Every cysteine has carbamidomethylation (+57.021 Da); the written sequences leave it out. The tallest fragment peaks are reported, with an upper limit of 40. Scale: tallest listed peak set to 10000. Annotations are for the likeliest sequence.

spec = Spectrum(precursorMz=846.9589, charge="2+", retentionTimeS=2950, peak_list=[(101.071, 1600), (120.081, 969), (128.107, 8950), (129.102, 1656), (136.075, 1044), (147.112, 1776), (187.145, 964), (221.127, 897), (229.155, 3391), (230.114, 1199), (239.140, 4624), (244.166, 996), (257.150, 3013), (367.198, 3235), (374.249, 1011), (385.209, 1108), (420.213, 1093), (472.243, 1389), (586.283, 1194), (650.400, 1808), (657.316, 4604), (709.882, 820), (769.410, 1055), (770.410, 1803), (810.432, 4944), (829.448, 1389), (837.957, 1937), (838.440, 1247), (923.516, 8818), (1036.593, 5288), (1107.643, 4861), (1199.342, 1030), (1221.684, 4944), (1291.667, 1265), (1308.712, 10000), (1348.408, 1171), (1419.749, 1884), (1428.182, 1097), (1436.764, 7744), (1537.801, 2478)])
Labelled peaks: 147.112 y1; 374.249 y3; 650.400 y5; 810.432 y6; 923.516 y7; 1036.593 y8; 1107.643 y9; 1221.684 y10; 1308.712 y11; 1436.764 y12; 1537.801 y13; 769.410 y13^2+; 257.150 b2; 385.209 b3; 472.243 b4; 586.283 b5; 657.316 b6; 770.410 b7; 129.102 y1-H2O; 1291.667 y11-NH3; 1419.749 y12-NH3; 709.882 y12-H2O^2+; 239.140 b2-H2O; 367.198 b3-H2O; 128.107 a1; 229.155 a2; 837.957 p-H2O^2+; 838.440 p-NH3^2+; 230.114 int TQ; 101.071 immonium Q; 136.075 immonium Y
Sequence: [Acetyl]-ITQSNAILCYIARK
Certainty: 99%
Other contenders: none
PTMs: acetylation on the N-terminus; Backbone bonds with an ion: 11 of 13; Precursor neutral mass: 1691.903 Da

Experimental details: Sample: Homo sapiens. Digestion: trypsin. Ion dissociation was performed by HCD.